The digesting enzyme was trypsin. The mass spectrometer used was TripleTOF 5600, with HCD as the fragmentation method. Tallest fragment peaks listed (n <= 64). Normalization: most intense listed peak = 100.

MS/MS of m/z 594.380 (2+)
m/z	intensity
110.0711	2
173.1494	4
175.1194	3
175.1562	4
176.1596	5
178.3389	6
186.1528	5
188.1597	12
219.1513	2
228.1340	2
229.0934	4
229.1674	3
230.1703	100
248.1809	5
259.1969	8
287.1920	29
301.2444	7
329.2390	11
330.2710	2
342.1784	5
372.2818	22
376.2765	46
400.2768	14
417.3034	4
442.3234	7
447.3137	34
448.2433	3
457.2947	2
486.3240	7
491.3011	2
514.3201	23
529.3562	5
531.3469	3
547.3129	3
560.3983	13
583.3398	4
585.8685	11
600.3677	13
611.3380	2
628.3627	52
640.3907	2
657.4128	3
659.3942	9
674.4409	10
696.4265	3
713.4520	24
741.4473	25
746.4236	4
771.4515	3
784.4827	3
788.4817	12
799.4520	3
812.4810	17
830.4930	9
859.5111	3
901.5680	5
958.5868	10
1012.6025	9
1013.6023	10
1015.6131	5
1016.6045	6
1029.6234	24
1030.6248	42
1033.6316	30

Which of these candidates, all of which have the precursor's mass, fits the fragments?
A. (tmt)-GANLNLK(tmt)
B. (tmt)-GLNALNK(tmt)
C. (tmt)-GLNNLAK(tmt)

Candidate C: (tmt)-GLNNLAK(tmt).

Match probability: 99%
Fragment assignments: 228.1340: LN internal; 229.0934: NN internal; 230.1703: intact tag; 259.1969: a1; 287.1920: b1; 342.1784: LNN internal; 372.2818: a2; 376.2765: y1; 400.2768: b2; 447.3137: y2; 486.3240: a3; 514.3201: b3; 560.3983: y3; 585.8685: precursor-NH3 2+; 600.3677: a4; 611.3380: b4-NH3; 628.3627: b4; 657.4128: y4-NH3; 674.4409: y4; 713.4520: a5; 741.4473: b5; 771.4515: y5-NH3; 788.4817: y5; 812.4810: b6; 901.5680: y6